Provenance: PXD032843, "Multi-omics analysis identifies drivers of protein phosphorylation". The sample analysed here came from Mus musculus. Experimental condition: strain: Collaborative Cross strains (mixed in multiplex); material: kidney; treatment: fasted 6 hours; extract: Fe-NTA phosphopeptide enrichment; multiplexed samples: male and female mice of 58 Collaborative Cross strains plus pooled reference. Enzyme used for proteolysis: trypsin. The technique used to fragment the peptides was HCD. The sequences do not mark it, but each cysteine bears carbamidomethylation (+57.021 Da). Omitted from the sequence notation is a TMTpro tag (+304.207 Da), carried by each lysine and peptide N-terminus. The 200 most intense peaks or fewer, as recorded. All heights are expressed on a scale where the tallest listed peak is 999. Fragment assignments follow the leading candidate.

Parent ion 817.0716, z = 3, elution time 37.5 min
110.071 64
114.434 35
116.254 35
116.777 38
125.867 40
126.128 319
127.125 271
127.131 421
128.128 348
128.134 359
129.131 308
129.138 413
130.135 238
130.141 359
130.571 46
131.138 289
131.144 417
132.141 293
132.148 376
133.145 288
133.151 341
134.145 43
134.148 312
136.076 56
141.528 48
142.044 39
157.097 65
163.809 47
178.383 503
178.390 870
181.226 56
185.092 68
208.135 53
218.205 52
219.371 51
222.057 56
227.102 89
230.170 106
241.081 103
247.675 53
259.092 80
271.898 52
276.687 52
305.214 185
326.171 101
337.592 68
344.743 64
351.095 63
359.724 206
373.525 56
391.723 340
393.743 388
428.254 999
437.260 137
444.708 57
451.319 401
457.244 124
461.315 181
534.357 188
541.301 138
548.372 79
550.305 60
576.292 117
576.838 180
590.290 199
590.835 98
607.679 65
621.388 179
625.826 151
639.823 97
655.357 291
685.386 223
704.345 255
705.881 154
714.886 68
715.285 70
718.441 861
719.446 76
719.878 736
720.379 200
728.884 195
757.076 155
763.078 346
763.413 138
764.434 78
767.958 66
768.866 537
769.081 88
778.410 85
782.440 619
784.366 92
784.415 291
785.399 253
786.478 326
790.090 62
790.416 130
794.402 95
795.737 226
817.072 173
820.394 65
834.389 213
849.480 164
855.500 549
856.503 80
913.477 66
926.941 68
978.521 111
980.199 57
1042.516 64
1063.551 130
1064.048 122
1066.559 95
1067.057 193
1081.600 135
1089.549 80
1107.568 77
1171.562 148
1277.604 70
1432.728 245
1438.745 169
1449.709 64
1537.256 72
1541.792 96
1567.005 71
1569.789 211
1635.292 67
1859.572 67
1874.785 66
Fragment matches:
126.128,tag reporter
127.125,tag reporter
127.131,tag reporter
128.128,tag reporter
128.134,tag reporter
129.131,tag reporter
129.138,tag reporter
130.135,tag reporter
130.141,tag reporter
131.138,tag reporter
131.144,tag reporter
132.141,tag reporter
132.148,tag reporter
133.145,tag reporter
133.151,tag reporter
134.145,tag reporter
134.148,tag reporter
157.097,internal PS-28
185.092,internal PS
227.102,internal PE
241.081,internal EE-18
259.092,internal EE
305.214,tag ion
326.171,internal PLD
359.724,y4-64^2+
391.723,y4^2+
393.743,b4^2+
428.254,b5-98^2+
451.319,y1
457.244,y5^2+
461.315,b1
534.357,y2-64
541.301,b7-98^2+
590.290,b7^2+
590.835,b8-98^2+
621.388,y3-64
639.823,b8^2+
655.357,b9-98^2+
685.386,y3
704.345,b9^2+
718.441,y4-64
719.446,y4-64 iso1
719.878,b10-98^2+
720.379,b10-98^2+ iso1
764.434,y4-18
768.866,b10^2+
782.440,y4
784.415,p-98^3+
785.399,b11-98^2+
786.478,b4
795.737,p-64^3+
817.072,p^3+
834.389,b11^2+
849.480,y5-64
855.500,b5-98
856.503,b5-98 iso1
913.477,y5
978.521,y6-64
1042.516,y6
1081.600,b7-98
1107.568,y7-64
1171.562,y7
1432.728,y10-64
1438.745,b10-98
1569.789,b11-98
Leading candidate: RPLDS[Phospho]PEVEEMPSM[Oxidation]K (secure)
Modifications: phosphorylation on S5 and oxidation on M14 | Error: +0.1 ppm | Backbone bonds with an ion: 9 of 14 | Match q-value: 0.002 | Source protein: Transcription initiation factor TFIID subunit 3 (Taf3, Q5HZG4) | Residues: 179-193 | Species: Mus musculus | Measured neutral mass: 2448.193 Da